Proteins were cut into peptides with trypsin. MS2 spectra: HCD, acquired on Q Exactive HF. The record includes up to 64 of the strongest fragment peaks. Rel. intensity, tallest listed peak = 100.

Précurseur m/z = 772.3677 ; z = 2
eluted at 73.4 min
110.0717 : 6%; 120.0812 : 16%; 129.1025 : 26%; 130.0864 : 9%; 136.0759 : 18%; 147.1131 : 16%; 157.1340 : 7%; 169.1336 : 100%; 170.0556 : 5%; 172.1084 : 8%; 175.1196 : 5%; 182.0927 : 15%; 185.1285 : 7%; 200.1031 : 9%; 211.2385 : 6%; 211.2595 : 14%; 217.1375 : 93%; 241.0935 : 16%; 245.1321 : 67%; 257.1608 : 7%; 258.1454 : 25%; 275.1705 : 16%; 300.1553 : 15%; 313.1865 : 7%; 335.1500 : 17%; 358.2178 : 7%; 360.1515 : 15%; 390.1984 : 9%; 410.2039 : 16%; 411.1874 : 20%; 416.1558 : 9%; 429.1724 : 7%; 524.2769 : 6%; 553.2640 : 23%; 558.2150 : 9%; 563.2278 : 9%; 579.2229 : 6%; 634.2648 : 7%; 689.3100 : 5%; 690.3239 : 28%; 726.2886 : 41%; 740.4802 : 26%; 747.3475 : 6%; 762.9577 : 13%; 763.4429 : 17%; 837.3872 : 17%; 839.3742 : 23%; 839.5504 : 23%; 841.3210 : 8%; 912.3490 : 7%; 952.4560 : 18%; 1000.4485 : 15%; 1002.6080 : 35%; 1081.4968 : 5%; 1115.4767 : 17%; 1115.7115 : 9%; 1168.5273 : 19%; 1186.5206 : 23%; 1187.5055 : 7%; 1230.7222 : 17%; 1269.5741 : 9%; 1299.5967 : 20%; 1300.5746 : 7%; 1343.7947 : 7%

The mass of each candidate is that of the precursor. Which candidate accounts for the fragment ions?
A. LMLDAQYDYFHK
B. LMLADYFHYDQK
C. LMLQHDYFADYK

It is B, LMLADYFHYDQK.

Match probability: 99%
Fragment assignments: 110.0717 -> Imm-H, 120.0812 -> Imm-F, 129.1025 -> y1-18, 130.0864 -> y1-17, 136.0759 -> Imm-Y, 147.1131 -> y1, 157.1340 -> internal LA-28, 185.1285 -> internal LA, 217.1375 -> a2, 245.1321 -> b2, 257.1608 -> y2-18, 258.1454 -> y2-17, 275.1705 -> y2, 300.1553 -> internal LAD, 358.2178 -> b3, 390.1984 -> y3, 416.1558 -> internal HYD, 553.2640 -> y4, 563.2278 -> internal DYFH, 690.3239 -> y5, 837.3872 -> y6, 1000.4485 -> y7, 1115.4767 -> y8, 1168.5273 -> y9-18, 1186.5206 -> y9, 1269.5741 -> b10, 1299.5967 -> y10